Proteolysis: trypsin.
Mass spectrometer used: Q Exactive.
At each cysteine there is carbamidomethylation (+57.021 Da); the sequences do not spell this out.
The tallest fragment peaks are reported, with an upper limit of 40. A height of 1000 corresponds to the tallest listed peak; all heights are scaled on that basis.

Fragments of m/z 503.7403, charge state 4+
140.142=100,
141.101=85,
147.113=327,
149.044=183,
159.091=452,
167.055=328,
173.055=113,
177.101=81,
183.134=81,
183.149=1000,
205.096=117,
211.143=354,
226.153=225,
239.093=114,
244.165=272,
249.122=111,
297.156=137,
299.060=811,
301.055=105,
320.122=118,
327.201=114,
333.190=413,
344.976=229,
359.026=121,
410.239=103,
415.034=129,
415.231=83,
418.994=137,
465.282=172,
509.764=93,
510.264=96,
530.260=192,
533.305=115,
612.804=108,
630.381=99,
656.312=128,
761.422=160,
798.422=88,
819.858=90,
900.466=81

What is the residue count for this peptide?
It has 18 residues.

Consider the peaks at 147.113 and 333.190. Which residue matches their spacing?
The interval measures 186.077 and matches tryptophan (W), residue mass 186.079.

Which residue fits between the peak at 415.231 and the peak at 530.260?
Observed difference: 115.029. Matching residue: aspartate (D). Residue mass: 115.027.

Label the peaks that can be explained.
y1+: 147.113
y2+: 333.190
y4+: 533.305
y6+: 798.422
y10++: 612.804
y11++: 656.312
b2+: 211.143
b4+: 415.231
b5+: 530.260
y8-H2O++: 509.764
a2+: 183.149
int GD: 173.055
int FG-CO: 177.101
int FG: 205.096
int FGD: 320.122
W immonium: 159.091
y8-H2O++ 13C: 510.264

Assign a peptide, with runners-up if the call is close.
PIFGDNGSGMHTHQSIWK (almost certain, 99%)

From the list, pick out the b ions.
b2, b4 and b5.